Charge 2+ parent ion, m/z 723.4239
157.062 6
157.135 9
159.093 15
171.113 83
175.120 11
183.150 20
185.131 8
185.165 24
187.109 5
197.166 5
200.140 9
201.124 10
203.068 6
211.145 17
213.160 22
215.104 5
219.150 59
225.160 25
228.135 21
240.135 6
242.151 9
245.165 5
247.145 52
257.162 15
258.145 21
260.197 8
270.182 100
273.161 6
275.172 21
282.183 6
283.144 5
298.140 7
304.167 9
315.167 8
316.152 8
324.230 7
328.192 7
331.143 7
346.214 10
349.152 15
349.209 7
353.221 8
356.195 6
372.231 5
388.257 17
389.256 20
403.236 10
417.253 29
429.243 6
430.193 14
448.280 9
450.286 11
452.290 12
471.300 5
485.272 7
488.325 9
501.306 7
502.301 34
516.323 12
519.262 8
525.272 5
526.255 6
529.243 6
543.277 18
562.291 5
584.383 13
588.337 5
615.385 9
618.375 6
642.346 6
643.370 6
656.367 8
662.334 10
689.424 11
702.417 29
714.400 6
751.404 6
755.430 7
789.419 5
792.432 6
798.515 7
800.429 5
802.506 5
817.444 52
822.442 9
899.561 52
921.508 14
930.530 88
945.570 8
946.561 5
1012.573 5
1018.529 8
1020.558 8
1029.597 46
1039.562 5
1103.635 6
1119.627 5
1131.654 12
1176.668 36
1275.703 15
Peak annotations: 275.172 [y2]; 388.257 [y3]; 502.301 [y4]; 615.385 [y5]; 702.417 [y6]; 817.444 [y7]; 930.530 [y8]; 1029.597 [y9]; 1176.668 [y10]; 171.113 [b2]; 270.182 [b3]; 417.253 [b4]; 516.323 [b5]; 257.162 [y2-H2O]; 258.145 [y2-NH3]; 485.272 [y4-NH3]; 1012.573 [y9-NH3]; 389.256 [a4]; 488.325 [a5]; 298.140 [internal IDS-H2O]; 315.167 [internal SIN]; 316.152 [internal IDS]; 346.214 [internal VFV]; 356.195 [internal NIQ]; 430.193 [internal DSIN]
Assignment: GIVFVIDSINIQK
Estimated probability: 99%
PTMs: none
Theoretical neutral mass: 1444.8290 Da
Intensity explained: 46%
From protein: Signal recognition particle receptor subunit beta (778523, Q0N2R6)
Position in protein: 118-130
Protein's organism: Bombyx mori

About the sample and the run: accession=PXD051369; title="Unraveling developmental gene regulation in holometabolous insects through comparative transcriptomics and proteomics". This one is from Bombyx mori. Sample details: material: whole animal; time: pupa, day 3 post-pupation; stage: pupa. The peptides come from proteins digested with trypsin. Fragmentation: HCD; instrument: Orbitrap Exploris 480.